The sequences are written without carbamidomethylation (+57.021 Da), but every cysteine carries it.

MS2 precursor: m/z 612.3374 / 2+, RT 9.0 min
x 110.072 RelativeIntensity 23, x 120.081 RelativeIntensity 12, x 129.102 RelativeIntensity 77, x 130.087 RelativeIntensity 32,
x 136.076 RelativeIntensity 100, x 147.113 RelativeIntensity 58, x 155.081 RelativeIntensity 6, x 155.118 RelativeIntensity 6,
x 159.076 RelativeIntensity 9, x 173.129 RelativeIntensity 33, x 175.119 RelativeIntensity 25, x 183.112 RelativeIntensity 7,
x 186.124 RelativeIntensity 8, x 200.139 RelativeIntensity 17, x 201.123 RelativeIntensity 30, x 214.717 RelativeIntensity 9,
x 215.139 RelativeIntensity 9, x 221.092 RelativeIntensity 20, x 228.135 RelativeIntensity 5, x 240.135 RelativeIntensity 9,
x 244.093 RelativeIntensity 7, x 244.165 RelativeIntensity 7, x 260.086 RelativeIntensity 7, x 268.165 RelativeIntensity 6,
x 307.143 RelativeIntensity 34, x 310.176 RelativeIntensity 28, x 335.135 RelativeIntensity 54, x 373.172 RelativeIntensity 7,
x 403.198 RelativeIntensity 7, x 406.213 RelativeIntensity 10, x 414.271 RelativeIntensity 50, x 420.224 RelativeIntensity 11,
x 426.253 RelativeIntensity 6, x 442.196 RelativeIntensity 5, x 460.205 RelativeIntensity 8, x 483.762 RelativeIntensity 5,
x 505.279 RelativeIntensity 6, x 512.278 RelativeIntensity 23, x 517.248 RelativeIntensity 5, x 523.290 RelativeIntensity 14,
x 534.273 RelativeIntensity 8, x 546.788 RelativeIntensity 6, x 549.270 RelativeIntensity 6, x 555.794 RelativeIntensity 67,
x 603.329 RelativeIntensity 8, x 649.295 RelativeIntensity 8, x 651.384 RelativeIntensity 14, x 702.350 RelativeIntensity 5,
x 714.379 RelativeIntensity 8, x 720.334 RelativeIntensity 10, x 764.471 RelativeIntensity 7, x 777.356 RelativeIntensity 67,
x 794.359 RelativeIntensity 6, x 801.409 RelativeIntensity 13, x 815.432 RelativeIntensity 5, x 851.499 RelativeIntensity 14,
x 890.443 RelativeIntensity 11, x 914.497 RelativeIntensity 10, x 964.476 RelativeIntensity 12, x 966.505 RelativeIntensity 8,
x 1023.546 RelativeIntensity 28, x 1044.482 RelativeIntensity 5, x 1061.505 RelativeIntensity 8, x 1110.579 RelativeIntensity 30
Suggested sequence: ISGDSLKNVYK
How sure: 99%
Modifications: none | Share of listed intensity explained: 55% | Backbone bonds with an ion: 10 of 10 | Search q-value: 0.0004 | Measured neutral mass: 1222.660 Da
Peak labels: {"y1-H2O": 129.102, "y1-NH3": 130.087, "Y immonium": 136.076, "y1": 147.113, "a2": 173.129, "b2-H2O": 183.112, "b2": 201.123, "b3-H2O": 240.135, "internal SGD": 260.086, "y2": 310.176, "b4": 373.172, "y7^2": 426.253, "b5-H2O": 442.196, "b5": 460.205, "y8^2": 483.762, "y4-H2O": 505.279, "y9^2": 512.278, "y4": 523.290, "y10-H2O^2": 546.788, "y10^2": 555.794, "precursor-H2O^2": 603.329, "y5": 651.384, "y6": 764.471, "b8": 815.432, "y7": 851.499, "b9": 914.497, "y9": 1023.546, "y10": 1110.579}
Further peaks fit a co-eluting peptide: YGNIGADQVCK (2+, m/z 612.79): b2 221.092, y2 307.143, b3 335.135, y3 406.213, y4 534.273, y5 649.295, y6 720.334, y7 777.356, y8 890.443, y10 1061.505

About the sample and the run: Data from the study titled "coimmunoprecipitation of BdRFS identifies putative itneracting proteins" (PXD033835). The sample under study is from Brachypodium distachyon. The study looks for proteins that interact with the Brachypodium distachyon Regulator of Stress and Flowering protein (BdRFS) in healthy leaf tissue. An N-terminally His-SUMO-tagged BdRFS, truncated by its first 45 residues to make it soluble, was used as bait for co-immunoprecipitation, and the eluted proteins were identified by LC-MS/MS. Sample conditions: material: leaf; health: healthy; extract: co-immunoprecipitation eluate, in-gel trypsin digest. The protease used was trypsin. Mass spectrometer: Q Exactive HF. Fragmentation method: HCD.